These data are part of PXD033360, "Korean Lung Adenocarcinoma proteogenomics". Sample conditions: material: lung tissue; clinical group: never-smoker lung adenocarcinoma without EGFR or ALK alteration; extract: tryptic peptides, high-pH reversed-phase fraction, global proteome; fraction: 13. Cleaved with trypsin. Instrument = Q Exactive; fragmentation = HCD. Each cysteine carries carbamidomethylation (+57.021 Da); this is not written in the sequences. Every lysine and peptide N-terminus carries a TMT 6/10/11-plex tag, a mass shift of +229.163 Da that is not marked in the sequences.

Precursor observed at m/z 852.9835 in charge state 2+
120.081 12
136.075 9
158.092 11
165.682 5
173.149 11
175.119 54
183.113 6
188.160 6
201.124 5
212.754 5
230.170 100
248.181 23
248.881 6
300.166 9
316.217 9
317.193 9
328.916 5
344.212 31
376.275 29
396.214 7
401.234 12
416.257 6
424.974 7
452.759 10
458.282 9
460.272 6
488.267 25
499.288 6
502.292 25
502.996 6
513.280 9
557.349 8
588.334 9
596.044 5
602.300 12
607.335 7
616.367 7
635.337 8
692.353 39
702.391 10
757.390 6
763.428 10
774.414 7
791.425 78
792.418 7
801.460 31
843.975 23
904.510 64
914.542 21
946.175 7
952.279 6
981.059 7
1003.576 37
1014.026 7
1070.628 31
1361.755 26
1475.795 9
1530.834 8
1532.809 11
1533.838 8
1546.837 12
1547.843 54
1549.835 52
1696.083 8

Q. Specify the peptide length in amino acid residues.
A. It contains 15 residues.

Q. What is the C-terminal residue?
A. Residue: arginine (R).

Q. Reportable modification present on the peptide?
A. No, none to report.

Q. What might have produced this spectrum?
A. NGSFGVLVATNVAAR [confident, 99%]

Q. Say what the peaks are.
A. 120.08 imm F | 158.09 y1-NH3+ | 175.12 y1+ | 230.17 whole tag | 300.17 y3-NH3+ | 316.22 a1+ | 317.19 y3+ | 344.21 b1+ | 401.23 b2+ | 416.26 y4+ | 460.27 a3+ | 488.27 b3+ | 513.28 y5-NH3+ | 635.34 b4+ | 692.35 b5+ | 702.39 y7+ | 763.43 a6+ | 791.43 b6+ | 801.46 y8+ | 843.98 precursor-H2O++ | 904.51 b7+ | 914.54 y9+ | 1003.58 b8+ | 1070.63 y11+ | 1361.76 y14+ | 1530.83 b14+